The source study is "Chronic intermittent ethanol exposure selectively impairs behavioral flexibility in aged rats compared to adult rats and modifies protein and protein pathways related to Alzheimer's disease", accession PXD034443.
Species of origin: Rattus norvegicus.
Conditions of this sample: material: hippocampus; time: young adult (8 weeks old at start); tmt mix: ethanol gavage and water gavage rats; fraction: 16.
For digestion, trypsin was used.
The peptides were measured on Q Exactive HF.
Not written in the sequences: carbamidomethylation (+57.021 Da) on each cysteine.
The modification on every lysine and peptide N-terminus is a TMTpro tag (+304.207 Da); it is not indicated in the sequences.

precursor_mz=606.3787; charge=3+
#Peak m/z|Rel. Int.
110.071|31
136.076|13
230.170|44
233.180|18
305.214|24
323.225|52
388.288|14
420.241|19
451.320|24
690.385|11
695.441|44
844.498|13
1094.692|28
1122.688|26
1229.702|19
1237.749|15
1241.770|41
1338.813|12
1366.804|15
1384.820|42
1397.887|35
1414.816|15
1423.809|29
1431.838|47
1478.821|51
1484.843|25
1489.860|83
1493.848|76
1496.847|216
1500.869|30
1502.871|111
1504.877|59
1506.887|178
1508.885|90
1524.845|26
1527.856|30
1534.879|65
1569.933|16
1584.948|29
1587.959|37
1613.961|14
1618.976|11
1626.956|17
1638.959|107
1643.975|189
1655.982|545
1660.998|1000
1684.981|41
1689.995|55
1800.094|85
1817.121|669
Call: DRNKPFK
How sure: probable
Other candidates: -
Monoisotopic mass: 1816.1141 Da
Share of listed intensity explained: 20%
Bond coverage: 4 of 6
Residues the ladder does not order: R2-N3, P5-F6
Annotated peaks: prec = 1817.121 | y3 = 695.441 | y6 = 1397.887 | a4 = 1094.692 | b4 = 1122.688 | y1 = 451.320 | whole tag = 305.214 | b1 = 420.241 | b6 = 1366.804 | a6 = 1338.813 | b3 = 690.385